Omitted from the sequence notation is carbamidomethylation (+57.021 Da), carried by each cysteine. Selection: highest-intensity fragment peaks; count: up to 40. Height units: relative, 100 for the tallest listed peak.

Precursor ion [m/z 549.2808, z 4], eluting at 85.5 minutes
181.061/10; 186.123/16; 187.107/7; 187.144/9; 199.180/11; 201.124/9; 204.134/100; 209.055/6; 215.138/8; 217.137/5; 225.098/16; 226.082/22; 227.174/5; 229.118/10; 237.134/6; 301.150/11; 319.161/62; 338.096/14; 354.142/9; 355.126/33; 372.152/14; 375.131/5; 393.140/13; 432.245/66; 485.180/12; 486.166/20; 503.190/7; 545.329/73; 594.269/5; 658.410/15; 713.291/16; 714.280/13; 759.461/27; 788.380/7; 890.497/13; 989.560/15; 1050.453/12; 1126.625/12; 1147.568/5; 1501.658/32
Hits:
#1 QNEMLDISHHVMTLLLDGK, 0.99
Chemical formula: C94H156N26O30S2
Matched intensity: 88%
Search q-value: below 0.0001
Protein match: S-adenosyl-L-methionine-dependent methyltransferase (SMACR_06301, A0A8S8Z9E5)
Residues: 119-137
Protein's organism: Sordaria macrospora
Order taken from the database: Q1-E3, L5-H9, G18-K19
Peaks accounted for:
181.061/10 <unknown>; 186.123/16 <y_2-H2O>; 187.107/7 <y_2-NH3>; 187.144/9 <internal-TL-CO>; 199.180/11 <internal-LL-CO>; 201.124/9 <internal-IS>; 204.134/100 <y_2>; 209.055/6 <unknown>; 215.138/8 <internal-TL>; 217.137/5 <unknown>; 225.098/16 <b_2-H2O>; 226.082/22 <b_2-NH3>; 227.174/5 <internal-LL>; 229.118/10 <internal-LD>; 237.134/6 <internal-HV>; 301.150/11 <y_3-H2O>; 319.161/62 <y_3>; 338.096/14 <unknown>; 354.142/9 <b_3-H2O>; 355.126/33 <b_3-NH3>; 372.152/14 <b_3>; 375.131/5 <internal-NEM>; 393.140/13 <unknown>; 432.245/66 <y_4>; 485.180/12 <b_4-H2O>; 486.166/20 <b_4-NH3>; 503.190/7 <b_4>; 545.329/73 <y_5>; 594.269/5 <b_10-H2O(2+)>; 658.410/15 <y_6>; 713.291/16 <b_6-H2O>; 714.280/13 <b_6-NH3>; 759.461/27 <y_7>; 788.380/7 <unknown>; 890.497/13 <y_8>; 989.560/15 <y_9>; 1050.453/12 <b_9-H2O>; 1126.625/12 <y_10>; 1147.568/5 <unknown>; 1501.658/32 <unknown>

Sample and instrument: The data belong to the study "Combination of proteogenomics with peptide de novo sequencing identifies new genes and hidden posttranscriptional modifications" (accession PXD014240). Sample organism: Sordaria macrospora. Experimental condition: strain: R19027 (wild type); genotype: wild type; genome: PRJNA391581; material: mycelium; time: 7 days; medium: BMM liquid medium; method: trypsin digestion, pH 8. Proteolysis: trypsin.